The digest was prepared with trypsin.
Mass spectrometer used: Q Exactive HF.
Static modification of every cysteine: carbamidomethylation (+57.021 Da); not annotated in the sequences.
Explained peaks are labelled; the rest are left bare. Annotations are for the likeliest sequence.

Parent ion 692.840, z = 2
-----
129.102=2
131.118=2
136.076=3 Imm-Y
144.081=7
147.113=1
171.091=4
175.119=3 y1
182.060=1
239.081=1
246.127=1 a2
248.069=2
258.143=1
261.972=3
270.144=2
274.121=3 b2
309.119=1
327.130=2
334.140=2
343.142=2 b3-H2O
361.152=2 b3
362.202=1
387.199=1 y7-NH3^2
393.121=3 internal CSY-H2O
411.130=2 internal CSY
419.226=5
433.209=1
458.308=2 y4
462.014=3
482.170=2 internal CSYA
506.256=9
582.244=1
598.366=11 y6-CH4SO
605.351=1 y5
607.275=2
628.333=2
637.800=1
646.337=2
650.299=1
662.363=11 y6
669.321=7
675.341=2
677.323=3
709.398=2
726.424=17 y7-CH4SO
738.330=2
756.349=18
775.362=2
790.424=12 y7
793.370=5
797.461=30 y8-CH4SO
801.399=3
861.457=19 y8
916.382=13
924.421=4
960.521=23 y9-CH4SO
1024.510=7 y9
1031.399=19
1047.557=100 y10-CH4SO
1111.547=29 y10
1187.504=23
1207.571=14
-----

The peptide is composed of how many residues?
12 residues.

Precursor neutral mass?
Take the m/z, subtract 1.00728, multiply what remains by 2, and you get 1383.665 Da.

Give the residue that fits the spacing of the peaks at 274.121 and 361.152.
The distance between the peaks is 87.031, which fits the residue mass of serine (S), 87.032.

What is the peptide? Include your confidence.
ICSYAQGM[+15.9949]GIIR (prob. 0.99)

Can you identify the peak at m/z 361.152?
The annotation at m/z 361.152 is b3, which stands for the first 3 residues (ICS), charge 1+.